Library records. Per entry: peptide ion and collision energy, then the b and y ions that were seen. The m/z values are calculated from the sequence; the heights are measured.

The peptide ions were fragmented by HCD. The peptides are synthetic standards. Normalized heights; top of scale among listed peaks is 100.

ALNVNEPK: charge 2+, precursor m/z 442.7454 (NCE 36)
147.113 / 10 y1; 185.128 / 23 b2
244.166 / 100 y2; 299.171 / 6 b3
373.208 / 4 y3; 487.251 / 22 y4
586.320 / 14 y5; 700.362 / 38 y6
813.446 / 1 y7

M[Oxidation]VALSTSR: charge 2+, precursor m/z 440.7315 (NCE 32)
175.119 / 7 y1; 247.111 / 26 b2
262.151 / 3 y2; 318.148 / 20 b3
363.199 / 10 y3; 450.231 / 35 y4
563.315 / 37 y5; 634.352 / 100 y6
733.420 / 11 y7

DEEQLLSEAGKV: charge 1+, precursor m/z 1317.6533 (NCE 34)
245.077 / 31 b2; 246.181 / 12 y2
303.203 / 14 y3; 374.119 / 44 b3
374.240 / 29 y4; 502.178 / 100 b4
503.282 / 22 y5; 590.314 / 60 y6
615.262 / 100 b5; 703.398 / 29 y7
728.346 / 27 b6; 815.378 / 11 b7
816.483 / 13 y8; 944.421 / 3 b8
1015.458 / 4 b9; 1072.479 / 1 b10
1073.584 / 4 y10; 1200.574 / 2 b11
1202.626 / 4 y11

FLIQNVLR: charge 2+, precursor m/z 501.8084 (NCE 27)
175.119 / 6 y1; 261.160 / 60 b2
288.203 / 7 y2; 315.190 / 3 y5^2
371.732 / 24 y6^2; 374.244 / 6 b3
387.271 / 4 y3; 428.274 / 5 y7^2
501.314 / 35 y4; 629.373 / 62 y5
715.414 / 1 b6; 742.457 / 100 y6
855.541 / 9 y7

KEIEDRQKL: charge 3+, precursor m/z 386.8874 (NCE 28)
132.102 / 41 y1; 258.145 / 7 b2
260.197 / 11 y2; 272.682 / 16 y4^2
330.195 / 34 y5^2; 371.229 / 12 b3
386.203 / 12 b6^2; 394.717 / 30 y6^2
450.233 / 35 b7^2; 451.259 / 60 y7^2
500.271 / 5 b4; 514.280 / 24 b8^2
515.780 / 82 y8^2; 544.357 / 10 y4
615.298 / 3 b5; 659.383 / 31 y5
771.400 / 27 b6; 788.426 / 100 y6
899.458 / 39 b7

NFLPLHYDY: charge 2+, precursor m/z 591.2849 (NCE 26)
182.081 / 5 y1; 262.119 / 45 b2
297.108 / 2 y2; 375.203 / 41 b3
404.187 / 9 y6^2; 460.171 / 1 y3
460.729 / 4 y7^2; 597.230 / 13 y4
710.314 / 3 y5; 807.367 / 100 y6
920.451 / 54 y7; 1000.489 / 3 b8
1067.520 / 2 y8

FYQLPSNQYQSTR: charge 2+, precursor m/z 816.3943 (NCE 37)
175.119 / 7 y1; 276.167 / 3 y2
311.139 / 24 b2; 363.199 / 6 y3
439.198 / 23 b3; 491.257 / 5 y4
540.757 / 5 y9^2; 552.282 / 2 b4
654.321 / 7 y5; 782.379 / 4 y6
896.422 / 5 y7; 983.454 / 9 y8
1080.507 / 100 y9; 1193.591 / 14 y10
1321.650 / 4 y11

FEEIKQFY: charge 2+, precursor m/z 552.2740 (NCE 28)
182.081 / 89 y1; 277.118 / 100 b2
329.150 / 19 y2; 406.161 / 35 b3
457.208 / 12 y3; 519.245 / 5 b4
585.303 / 47 y4; 647.340 / 7 b5
698.387 / 27 y5; 775.398 / 38 b6
827.430 / 81 y6; 922.467 / 36 b7
956.472 / 28 y7

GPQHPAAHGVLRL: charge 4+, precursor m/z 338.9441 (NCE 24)
132.102 / 9 y1; 155.081 / 10 b2
210.603 / 10 b4^2; 266.133 / 13 b8^3
283.140 / 2 b3; 285.140 / 3 b9^3
288.203 / 6 y2; 311.859 / 96 y9^3
347.722 / 18 y6^2; 357.545 / 13 y10^3
383.240 / 13 y7^2; 398.696 / 9 b8^2
400.232 / 12 y11^3; 401.287 / 41 y3
418.759 / 26 y8^2; 420.199 / 6 b4
427.207 / 6 b9^2; 432.583 / 37 y12^3
467.285 / 100 y9^2; 500.355 / 10 y4
535.815 / 10 y10^2; 557.377 / 38 y5
599.844 / 2 y11^2; 694.436 / 4 y6
765.473 / 3 y7; 836.510 / 2 y8
933.563 / 2 y9